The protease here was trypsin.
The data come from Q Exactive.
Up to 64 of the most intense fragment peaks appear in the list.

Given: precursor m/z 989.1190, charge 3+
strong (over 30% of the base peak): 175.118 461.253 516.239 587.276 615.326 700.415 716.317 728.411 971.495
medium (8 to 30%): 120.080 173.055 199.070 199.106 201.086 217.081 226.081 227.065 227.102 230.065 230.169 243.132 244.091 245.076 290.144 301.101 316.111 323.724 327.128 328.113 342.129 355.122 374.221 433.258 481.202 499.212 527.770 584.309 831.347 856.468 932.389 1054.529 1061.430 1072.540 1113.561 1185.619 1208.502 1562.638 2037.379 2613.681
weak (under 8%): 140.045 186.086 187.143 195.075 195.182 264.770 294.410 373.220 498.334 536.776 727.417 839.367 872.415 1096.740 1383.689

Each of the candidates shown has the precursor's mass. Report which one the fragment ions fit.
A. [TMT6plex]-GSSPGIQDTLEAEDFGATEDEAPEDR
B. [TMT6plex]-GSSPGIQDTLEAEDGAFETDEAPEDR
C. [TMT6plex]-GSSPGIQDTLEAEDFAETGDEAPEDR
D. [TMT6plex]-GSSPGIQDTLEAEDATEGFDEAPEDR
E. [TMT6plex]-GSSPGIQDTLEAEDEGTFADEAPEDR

Option B. Matched b and y fragment ions: 15 for A, 17 for B, 14 for C, 14 for D and 14 for E.

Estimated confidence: 99%
Identified fragments: 175.118 is y1; 290.144 is y2; 516.239 is y4; 587.276 is y5; 716.317 is y6; 831.347 is y7; 932.389 is y8; 1061.430 is y9; 1208.502 is y10; 374.221 is b2; 461.253 is b3; 615.326 is b5; 728.411 is b6; 856.468 is b7; 971.495 is b8; 1072.540 is b9; 1185.619 is b10; 499.212 is y4-NH3; 1054.529 is b9-H2O; 433.258 is a3; 700.415 is a6; 173.055 is int DG; 199.070 is int DT-H2O; 199.106 is int PE-CO; 201.086 is int EA; 217.081 is int DT; 227.065 is int ED-H2O; 227.102 is int PE; 243.132 is int LE; 244.091 is int QD; 245.076 is int ED; 316.111 is int AED; 342.129 is int PED; 120.080 is immonium F; 230.169 is whole tag